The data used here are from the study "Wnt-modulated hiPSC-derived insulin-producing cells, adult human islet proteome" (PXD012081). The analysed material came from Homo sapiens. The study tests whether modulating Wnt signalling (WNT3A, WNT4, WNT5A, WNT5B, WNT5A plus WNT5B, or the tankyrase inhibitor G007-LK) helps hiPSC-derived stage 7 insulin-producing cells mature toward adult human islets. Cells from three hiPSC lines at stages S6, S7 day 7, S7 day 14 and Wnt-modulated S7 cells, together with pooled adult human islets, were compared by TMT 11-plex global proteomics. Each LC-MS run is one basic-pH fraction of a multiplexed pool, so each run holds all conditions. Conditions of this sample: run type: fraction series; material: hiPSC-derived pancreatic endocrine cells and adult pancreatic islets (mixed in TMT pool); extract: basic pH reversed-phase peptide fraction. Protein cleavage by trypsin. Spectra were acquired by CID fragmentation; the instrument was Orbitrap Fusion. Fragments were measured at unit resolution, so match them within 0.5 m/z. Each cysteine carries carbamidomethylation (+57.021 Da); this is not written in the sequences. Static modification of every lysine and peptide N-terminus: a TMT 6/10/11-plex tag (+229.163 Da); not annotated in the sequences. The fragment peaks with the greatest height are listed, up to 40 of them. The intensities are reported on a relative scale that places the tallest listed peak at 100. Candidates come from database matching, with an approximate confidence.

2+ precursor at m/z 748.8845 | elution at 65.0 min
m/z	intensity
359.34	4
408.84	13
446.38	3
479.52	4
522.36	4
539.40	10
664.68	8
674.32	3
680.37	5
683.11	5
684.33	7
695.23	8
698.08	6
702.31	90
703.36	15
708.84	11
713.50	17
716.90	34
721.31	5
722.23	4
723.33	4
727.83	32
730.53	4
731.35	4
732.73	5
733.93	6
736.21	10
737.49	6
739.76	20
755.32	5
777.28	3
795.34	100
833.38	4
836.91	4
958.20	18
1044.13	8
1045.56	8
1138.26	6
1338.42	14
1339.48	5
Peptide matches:
* ESFSDYPPLGR | 0.99
Modified residues: only the fixed ones
Elemental formula: C65[13C]4H102N15[15N]O21
Calculated mass: 1495.7510 Da
Precursor mass error: +2.3 ppm
Share of listed intensity explained: 54%
Observed mass: 1495.754 Da
Peptide ends: one end was not made by the enzyme
Residues whose order the peaks leave open: F3-S4, P7-R11
Interpreted peaks: 795.34 = b5 | 702.31 = y6 | 739.76 = precursor-H2O²⁺ | 958.20 = b6 | 703.36 = y6+i | 539.40 = y5 | 684.33 = y6-H2O | 680.37 = b4 | 359.34 = b1 | 522.36 = y5-NH3 | 446.38 = b2 | 777.28 = b5-H2O